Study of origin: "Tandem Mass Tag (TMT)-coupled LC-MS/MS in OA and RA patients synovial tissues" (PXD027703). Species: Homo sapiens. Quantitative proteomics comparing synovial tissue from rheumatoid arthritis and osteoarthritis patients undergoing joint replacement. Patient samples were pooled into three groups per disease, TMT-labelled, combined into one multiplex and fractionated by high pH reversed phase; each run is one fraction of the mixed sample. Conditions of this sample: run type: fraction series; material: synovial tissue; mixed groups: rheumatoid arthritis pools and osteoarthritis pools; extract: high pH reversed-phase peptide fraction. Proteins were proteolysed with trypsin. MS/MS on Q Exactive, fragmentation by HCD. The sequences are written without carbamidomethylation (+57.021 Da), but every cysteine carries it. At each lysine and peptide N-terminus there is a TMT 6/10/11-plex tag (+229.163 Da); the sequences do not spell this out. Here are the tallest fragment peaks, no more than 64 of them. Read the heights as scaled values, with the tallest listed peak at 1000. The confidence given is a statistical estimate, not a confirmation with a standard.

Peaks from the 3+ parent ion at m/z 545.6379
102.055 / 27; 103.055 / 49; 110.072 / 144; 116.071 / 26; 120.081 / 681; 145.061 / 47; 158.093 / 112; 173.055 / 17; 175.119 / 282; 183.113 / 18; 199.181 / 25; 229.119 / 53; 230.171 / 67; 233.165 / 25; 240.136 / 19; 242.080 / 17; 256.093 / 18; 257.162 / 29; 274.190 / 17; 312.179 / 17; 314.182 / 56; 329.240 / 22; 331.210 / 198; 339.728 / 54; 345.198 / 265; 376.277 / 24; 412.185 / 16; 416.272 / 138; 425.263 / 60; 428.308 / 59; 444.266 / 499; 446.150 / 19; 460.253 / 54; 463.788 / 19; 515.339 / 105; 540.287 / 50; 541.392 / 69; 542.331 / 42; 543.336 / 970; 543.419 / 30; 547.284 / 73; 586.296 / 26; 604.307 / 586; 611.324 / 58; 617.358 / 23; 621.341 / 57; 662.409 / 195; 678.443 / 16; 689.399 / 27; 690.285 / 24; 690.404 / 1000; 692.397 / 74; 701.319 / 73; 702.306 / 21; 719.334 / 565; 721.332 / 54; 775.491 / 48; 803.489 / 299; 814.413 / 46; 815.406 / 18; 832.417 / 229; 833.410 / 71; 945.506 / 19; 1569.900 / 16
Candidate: DVVFLLDGSEGVR (very strong)
Formula: C70[13C]4H120N17[15N]O23; Precursor mass error: +2.5 ppm; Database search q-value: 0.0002; From protein: Collagen alpha-3(VI) chain (COL6A3, P12111); Protein positions: 1029-1041; Stretches of unproven order: none
Peak labels:
* 175.12 = y1+
* 274.19 = y2+
* 331.21 = y3+
* 460.25 = y4+
* 547.28 = y5+
* 604.31 = y6+
* 719.33 = y7+
* 832.42 = y8+
* 945.51 = y9+
* 345.20 = b1+
* 444.27 = b2+
* 543.34 = b3+
* 690.40 = b4+
* 803.49 = b5+
* 158.09 = y1-NH3+
* 257.16 = y2-NH3+
* 314.18 = y3-NH3+
* 586.30 = y6-H2O+
* 701.32 = y7-H2O+
* 702.31 = y7-NH3+
* 814.41 = y8-H2O+
* 416.27 = a2+
* 515.34 = a3+
* 662.41 = a4+
* 775.49 = a5+
* 145.06 = internal GS
* 173.06 = internal DG
* 229.12 = internal LD
* 102.06 = E immonium
* 120.08 = F immonium
* 230.17 = intact tag